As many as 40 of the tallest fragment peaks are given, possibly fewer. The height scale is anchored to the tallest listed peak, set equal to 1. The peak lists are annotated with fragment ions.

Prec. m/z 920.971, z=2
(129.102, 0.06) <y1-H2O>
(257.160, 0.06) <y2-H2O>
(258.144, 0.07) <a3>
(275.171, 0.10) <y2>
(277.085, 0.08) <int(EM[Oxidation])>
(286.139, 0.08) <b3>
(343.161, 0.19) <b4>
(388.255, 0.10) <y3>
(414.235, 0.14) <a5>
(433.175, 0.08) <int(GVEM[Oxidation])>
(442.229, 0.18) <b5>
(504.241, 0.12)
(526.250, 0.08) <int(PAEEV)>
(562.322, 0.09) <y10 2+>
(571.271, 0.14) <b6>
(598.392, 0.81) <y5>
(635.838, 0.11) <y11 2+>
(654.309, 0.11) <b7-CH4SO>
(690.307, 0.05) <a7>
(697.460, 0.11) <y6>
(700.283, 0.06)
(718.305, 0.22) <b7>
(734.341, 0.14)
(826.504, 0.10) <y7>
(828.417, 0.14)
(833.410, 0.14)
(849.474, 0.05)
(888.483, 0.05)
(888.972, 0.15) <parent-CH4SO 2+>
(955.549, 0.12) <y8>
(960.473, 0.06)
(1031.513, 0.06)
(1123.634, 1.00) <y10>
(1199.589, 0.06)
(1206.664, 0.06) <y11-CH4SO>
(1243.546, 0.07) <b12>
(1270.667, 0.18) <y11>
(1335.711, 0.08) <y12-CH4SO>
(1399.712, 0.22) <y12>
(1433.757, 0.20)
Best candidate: GDLGVEM[Oxidation]PAEEVPLLQK (0.99)
Modifications: oxidation on M7; Molecular formula: C80H133N19O28S; Calculated mass: 1839.9288 Da; Explained intensity: 82%; Bond coverage: 11 of 16; Observed mass: 1839.927 Da

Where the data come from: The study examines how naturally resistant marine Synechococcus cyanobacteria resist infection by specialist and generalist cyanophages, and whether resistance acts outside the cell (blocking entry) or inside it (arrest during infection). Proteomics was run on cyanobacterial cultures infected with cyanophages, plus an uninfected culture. Sample details: organism: Synechococcus; treatment: cyanophage infection. The digestion used trypsin. The instrument was Q Exactive, and the fragmentation method was HCD.